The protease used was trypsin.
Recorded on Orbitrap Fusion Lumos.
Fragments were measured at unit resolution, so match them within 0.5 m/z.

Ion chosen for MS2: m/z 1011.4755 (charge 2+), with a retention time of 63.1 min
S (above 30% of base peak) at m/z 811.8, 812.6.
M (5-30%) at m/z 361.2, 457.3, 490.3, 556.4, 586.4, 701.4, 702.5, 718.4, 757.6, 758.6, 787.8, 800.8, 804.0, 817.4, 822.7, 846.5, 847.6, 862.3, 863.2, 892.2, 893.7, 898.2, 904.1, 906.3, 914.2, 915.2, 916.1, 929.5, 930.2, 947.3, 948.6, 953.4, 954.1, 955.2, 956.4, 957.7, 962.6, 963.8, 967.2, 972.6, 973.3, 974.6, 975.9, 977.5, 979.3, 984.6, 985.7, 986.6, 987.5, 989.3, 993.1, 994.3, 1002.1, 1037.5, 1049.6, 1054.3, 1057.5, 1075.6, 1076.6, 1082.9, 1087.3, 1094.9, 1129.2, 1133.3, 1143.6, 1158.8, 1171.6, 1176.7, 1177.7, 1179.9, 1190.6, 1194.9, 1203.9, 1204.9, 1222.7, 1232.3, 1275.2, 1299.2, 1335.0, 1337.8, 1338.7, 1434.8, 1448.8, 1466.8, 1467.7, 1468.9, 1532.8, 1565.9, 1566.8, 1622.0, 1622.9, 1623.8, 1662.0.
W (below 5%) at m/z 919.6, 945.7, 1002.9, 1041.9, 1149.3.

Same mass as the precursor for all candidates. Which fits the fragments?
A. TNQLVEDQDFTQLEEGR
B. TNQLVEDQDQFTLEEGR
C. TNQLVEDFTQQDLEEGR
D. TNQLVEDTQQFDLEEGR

Candidate C.

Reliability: 99%
Assigned peaks:
361.2: y3
490.3: y4
718.4: y6
846.5: y7
974.6: y8
1075.6: y9
1222.7: y10
1337.8: y11
1466.8: y12
1565.9: y13
904.1: y15++
457.3: b4
556.4: b5
1176.7: b10
1532.8: b13
586.4: y5-NH3
701.4: y6-NH3
1057.5: y9-H2O
1448.8: y12-H2O
929.5: b8-H2O
847.6: y7 M+1
1076.6: y9 M+1
1177.7: b10 M+1
1338.7: y11 M+1
1467.7: y12 M+1
1566.8: y13 M+1